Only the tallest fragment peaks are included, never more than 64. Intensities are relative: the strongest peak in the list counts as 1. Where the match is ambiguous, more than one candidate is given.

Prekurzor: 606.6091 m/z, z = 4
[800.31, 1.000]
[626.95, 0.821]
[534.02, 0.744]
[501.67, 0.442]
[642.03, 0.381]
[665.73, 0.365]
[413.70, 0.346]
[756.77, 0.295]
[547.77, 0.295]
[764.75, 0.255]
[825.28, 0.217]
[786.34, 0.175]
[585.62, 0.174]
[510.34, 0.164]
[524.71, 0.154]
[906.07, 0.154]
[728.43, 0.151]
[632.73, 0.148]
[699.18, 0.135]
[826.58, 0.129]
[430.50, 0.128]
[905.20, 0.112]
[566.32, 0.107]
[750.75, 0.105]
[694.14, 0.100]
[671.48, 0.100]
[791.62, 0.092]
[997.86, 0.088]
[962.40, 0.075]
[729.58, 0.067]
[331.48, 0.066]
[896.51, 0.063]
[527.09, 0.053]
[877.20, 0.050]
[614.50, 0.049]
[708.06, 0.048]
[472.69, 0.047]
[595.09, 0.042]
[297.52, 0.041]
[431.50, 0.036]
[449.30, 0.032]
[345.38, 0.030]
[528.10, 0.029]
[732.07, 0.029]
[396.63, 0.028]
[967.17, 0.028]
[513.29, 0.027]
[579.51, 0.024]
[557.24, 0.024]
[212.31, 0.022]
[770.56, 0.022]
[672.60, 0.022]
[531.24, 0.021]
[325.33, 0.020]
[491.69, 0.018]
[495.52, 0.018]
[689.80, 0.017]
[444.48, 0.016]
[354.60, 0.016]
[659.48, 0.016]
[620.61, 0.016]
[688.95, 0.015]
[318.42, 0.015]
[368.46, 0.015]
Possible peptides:
1) (tmt)-DSDK(tmt)RPSLGLAPGGLAVVGR (confident, 99%)
Mods: a TMT 6/10/11-plex tag on the N-terminus and a TMT 6/10/11-plex tag on K4
Molecular formula: C100[13C]8H185N29[15N]2O31
Monoisotopic mass: 2422.4062 Da
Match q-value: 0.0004
From protein: Protein Wiz (WIZ, O95785)
Position in protein: 1474-1493
Protein's organism: Homo sapiens
Measured neutral mass: 2422.407 Da
Fragment annotation:
[800.31, 1.000] <b11 2+>
[626.95, 0.821] <?>
[534.02, 0.744] <y12 2+>
[501.67, 0.442] <y5 or y16-H2O 3+>
[642.03, 0.381] <b15 3+>
[665.73, 0.365] <b16 3+>
[413.70, 0.346] <y9 2+>
[756.77, 0.295] <?>
[547.77, 0.295] <?>
[764.75, 0.255] <b10 2+>
[825.28, 0.217] <?>
[786.34, 0.175] <?>
[585.62, 0.174] <?>
[510.34, 0.164] <b10 3+>
[524.71, 0.154] <?>
[906.07, 0.154] <?>
[728.43, 0.151] <y8>
[632.73, 0.148] <?>
[699.18, 0.135] <?>
[826.58, 0.129] <?>
[430.50, 0.128] <y4>
[905.20, 0.112] <?>
[566.32, 0.107] <b12 3+>
[750.75, 0.105] <b19 3+>
[694.14, 0.100] <y19 3+>
[671.48, 0.100] <y7>
[791.62, 0.092] <?>
[997.86, 0.088] <b16 2+>
[962.40, 0.075] <b15 2+>
[729.58, 0.067] <y8 iso1>
[331.48, 0.066] <y3>
[896.51, 0.063] <?>
[527.09, 0.053] <?>
[877.20, 0.050] <b13 2+>
[614.50, 0.049] <y6>
[708.06, 0.048] <b9 2+>
[472.69, 0.047] <?>
[595.09, 0.042] <?>
[297.52, 0.041] <?>
[431.50, 0.036] <y4 iso1>
[449.30, 0.032] <?>
[345.38, 0.030] <b1>
[528.10, 0.029] <?>
[732.07, 0.029] <?>
[396.63, 0.028] <?>
[967.17, 0.028] <?>
[513.29, 0.027] <?>
[579.51, 0.024] <?>
[557.24, 0.024] <?>
[212.31, 0.022] <?>
[770.56, 0.022] <?>
[672.60, 0.022] <y7 iso1>
[531.24, 0.021] <?>
[325.33, 0.020] <?>
[491.69, 0.018] <?>
[495.52, 0.018] <?>
[689.80, 0.017] <?>
[444.48, 0.016] <?>
[354.60, 0.016] <?>
[659.48, 0.016] <?>
[620.61, 0.016] <?>
[688.95, 0.015] <?>
[318.42, 0.015] <?>
[368.46, 0.015] <?>

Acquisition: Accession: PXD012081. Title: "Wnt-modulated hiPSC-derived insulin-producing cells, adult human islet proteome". In terms of species, the sample is from Homo sapiens. Sample details: run type: fraction series; material: hiPSC-derived pancreatic endocrine cells and adult pancreatic islets (mixed in TMT pool); extract: basic pH reversed-phase peptide fraction. enzyme=trypsin. Fragmentation was carried out by CID, with Orbitrap Fusion as the instrument. Expect fragment mass errors of up to 0.5 m/z.